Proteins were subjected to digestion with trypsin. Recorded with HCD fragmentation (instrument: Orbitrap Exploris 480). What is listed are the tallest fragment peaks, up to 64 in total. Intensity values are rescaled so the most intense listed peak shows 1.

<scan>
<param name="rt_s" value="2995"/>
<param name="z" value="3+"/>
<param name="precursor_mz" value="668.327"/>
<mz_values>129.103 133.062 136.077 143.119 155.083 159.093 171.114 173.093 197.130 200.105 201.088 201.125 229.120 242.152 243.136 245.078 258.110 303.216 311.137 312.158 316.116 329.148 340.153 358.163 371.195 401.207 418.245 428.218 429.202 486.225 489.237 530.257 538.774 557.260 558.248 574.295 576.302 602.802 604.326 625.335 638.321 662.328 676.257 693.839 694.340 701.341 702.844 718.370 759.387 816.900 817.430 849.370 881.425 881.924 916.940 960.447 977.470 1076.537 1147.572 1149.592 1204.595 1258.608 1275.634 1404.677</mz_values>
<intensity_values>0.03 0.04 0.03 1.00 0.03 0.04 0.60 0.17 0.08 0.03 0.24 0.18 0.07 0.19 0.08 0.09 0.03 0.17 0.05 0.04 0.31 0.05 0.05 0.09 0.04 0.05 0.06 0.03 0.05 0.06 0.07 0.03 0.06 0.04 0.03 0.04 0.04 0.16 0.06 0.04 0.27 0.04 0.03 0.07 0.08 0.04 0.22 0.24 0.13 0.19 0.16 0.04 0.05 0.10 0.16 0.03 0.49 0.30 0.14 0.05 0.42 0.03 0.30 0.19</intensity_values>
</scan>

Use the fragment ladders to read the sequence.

Neutral mass 2001.959 Da (precursor m/z 668.327, 3+).

We read the y series from the C-terminus, starting from water plus a proton (19.018):
y2 303.216: +284.198 = perhaps K + R (order unknown)
y3 418.245: +115.029 = D
y4 604.326: +186.081 = W
y5 718.370: +114.044 = N
y6 817.430: +99.060 = V
y7 977.470: +160.040 = C(+57.02)
y8 1076.537: +99.067 = V
y9 1147.572: +71.035 = A
y10 1204.595: +57.023 = G
y11 1275.634: +71.039 = A
y12 1404.677: +129.043 = E
Remaining mass between the last y ion and MH+: 598.29 = a gap that this step does not resolve

Starting from a proton (1.007), the b series reads from the N-terminus:
b2 171.114: +170.107 = perhaps A + V, or G + L/I (order unknown)
b3 242.152: +71.038 = A
b4 371.195: +129.043 = E
b5 486.225: +115.030 = D

The complement of y 1404.677 lies 113.07 from b 486.225: L/I

Together the steps give {170.107}AEDLEAGAVC[+57.0215]VNWD{284.198}, with each open stretch written as its mass. Mass does not tell L from I, so L stands for either.

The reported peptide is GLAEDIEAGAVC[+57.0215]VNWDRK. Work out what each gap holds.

170.107 = GL (calculated 170.106)
284.198 = RK (calculated 284.196)
Its calculated mass is 2001.958 Da, and the precursor gives 2001.959.

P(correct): 99%
What each peak is: 143.119 = a2; 171.114 = b2; 977.470 = y7; 1204.595 = y10; 316.116 = internal AED; 1076.537 = y8; 1275.634 = y11; 638.321 = y11 2+; 718.370 = y5; 201.088 = internal AE; 702.844 = y12 2+; 1404.677 = y12; 242.152 = b3; 816.900 = y14 2+; 201.125 = internal DI-CO; 173.093 = internal AE-CO; 303.216 = y2; 817.430 = y6; 602.802 = y10 2+; 916.940 = y16 2+; 1147.572 = y9; 759.387 = y13 2+; 881.924 = y15 2+ M+1; 245.078 = internal ED; 358.163 = internal EDI; 694.340 = y12-H2O 2+ M+1; 243.136 = internal IE; 229.120 = internal DI; 489.237 = y7 2+; 693.839 = y12-H2O 2+; 538.774 = y8 2+; 604.326 = y4; 486.225 = b5; 418.245 = y3; 429.202 = internal LAED; 329.148 = internal EAGA; 881.425 = y15 2+; 340.153 = internal EDI-H2O; 574.295 = y9 2+; 662.328 = precursor-H2O 3+; 701.341 = y5-NH3; 159.093 = W immonium; 371.195 = b4; 530.257 = y8-NH3 2+; 960.447 = y7-NH3; 258.110 = internal EAG; 129.103 = y1-H2O; 200.105 = internal AGA; 1258.608 = y11-NH3